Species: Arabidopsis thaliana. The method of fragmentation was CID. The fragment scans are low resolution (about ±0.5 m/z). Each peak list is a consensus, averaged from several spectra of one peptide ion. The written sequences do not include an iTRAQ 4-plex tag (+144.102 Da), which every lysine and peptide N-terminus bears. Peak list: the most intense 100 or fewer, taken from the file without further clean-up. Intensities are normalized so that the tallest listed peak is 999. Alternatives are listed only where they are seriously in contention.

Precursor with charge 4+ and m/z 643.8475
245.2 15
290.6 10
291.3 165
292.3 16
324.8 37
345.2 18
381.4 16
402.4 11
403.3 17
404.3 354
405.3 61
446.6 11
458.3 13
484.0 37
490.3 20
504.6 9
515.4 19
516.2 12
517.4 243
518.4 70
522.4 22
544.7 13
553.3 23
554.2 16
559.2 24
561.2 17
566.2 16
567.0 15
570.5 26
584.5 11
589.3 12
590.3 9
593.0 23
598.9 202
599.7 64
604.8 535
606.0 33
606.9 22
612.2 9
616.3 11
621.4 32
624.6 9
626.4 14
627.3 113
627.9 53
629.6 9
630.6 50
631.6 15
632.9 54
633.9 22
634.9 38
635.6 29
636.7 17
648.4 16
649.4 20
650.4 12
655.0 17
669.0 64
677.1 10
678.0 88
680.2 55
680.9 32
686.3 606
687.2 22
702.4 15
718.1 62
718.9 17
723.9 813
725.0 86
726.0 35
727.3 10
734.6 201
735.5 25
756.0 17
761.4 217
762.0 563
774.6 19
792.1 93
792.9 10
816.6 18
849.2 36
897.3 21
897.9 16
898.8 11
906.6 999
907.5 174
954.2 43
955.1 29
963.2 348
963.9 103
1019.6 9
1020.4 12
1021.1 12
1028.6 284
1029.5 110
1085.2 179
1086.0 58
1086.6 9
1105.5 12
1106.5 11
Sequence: IITHPNFN[Deamidated]GNTLDNDIMLIK
Estimated probability: 80%
Alternatives: IITHPNFNGN[Deamidated]TLDNDIMLIK 10%; IITHPN[Deamidated]FNGNTLDNDIMLIK 5%
Interpreted peaks (top candidate): y1 291.3 | y4^2+ 324.8 | y2 404.3 | y2 iso1 405.3 | y3 517.4 | y3 iso1 518.4 | y8^2+ 553.3 | b9^2+ 570.5 | b10^2+ 627.3 | b11^2+ 678.0 | b12^2+ 734.6 | y5 761.4 | b13^2+ 792.1 | b14^2+ 849.2 | b15^2+ 906.6 | b16^2+ 963.2 | b17^2+ 1028.6 | b18^2+ 1085.2